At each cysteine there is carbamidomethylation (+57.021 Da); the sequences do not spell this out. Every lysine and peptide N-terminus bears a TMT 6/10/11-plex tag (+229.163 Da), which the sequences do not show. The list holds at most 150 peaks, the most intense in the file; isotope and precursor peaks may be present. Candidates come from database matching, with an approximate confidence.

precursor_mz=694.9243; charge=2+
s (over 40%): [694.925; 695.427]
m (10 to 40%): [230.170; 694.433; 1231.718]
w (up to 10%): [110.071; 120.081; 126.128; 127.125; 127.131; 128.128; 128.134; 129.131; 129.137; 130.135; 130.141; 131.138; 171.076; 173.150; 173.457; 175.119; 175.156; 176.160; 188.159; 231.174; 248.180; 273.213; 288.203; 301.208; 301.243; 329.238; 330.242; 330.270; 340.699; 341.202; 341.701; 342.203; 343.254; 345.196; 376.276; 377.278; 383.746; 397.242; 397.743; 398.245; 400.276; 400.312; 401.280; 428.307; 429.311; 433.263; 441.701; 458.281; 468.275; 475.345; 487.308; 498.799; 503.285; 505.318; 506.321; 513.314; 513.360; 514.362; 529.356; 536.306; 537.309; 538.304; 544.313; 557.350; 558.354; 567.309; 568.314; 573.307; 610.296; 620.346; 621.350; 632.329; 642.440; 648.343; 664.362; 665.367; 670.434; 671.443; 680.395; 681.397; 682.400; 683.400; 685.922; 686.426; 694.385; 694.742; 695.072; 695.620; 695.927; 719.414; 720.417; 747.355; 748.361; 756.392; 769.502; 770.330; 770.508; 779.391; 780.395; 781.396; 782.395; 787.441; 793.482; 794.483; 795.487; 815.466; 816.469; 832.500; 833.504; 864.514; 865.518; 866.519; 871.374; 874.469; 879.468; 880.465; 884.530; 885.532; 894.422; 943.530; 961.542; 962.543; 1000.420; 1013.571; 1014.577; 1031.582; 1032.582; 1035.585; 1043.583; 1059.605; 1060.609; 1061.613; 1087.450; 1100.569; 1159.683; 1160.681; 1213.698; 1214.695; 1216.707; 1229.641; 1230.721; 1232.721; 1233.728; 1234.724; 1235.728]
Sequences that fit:
1. VVEIVDEK (confidence 99%)
Mods: only the fixed ones; Monoisotopic mass: 1387.8328 Da; Precursor error: +0.9 ppm; Intensity explained: 75%; Bond coverage: 7 of 7; Protein match: La-related protein 1 (LARP1, Q6PKG0); Position in protein: 466-473; Order not fixed by the main ion series: none
Interpreted peaks:
precursor++	694.925
precursor++ M+1	695.427
cleaved tag	230.170
y2	505.318
reporter	130.135
reporter	130.141
b1	329.238
reporter	129.131
y7	1060.609
b6	884.530
b3	557.350
reporter	128.128
reporter	131.138
y1	376.276
reporter	127.131
y6	961.542
y4	719.414
b4	670.434
reporter	129.137
a1	301.243
precursor++ M+2	695.927
y5	832.500
y3	620.346
b2	428.307
y7 M+1	1061.613
reporter	126.128
b6 M+1	885.532
reporter	128.134
b5	769.502
reporter	127.125
y2 M+1	506.321
b7	1013.571
y6 M+1	962.543
b3 M+1	558.354
precursor-H2O++	685.922
y4 M+1	720.417
y5 M+1	833.504
precursor-H2O++ M+1	686.426
b4 M+1	671.443
b5 M+1	770.508
y3 M+1	621.350
b1 M+1	330.242
y5-NH3	815.466
b7 M+1	1014.577
cleaved tag M+1	231.174
y1 M+1	377.278
a4	642.440
a2	400.312
b2 M+1	429.311
a3	529.356
y5-NH3 M+1	816.469
y6-H2O	943.530
b6-H2O	866.519
y7-NH3	1043.583
y2-H2O	487.308
VEI internal	342.203

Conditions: The sample analysed here came from Homo sapiens. The proteins were cleaved with trypsin. Instrument used: Orbitrap Fusion. Fragmentation used: HCD.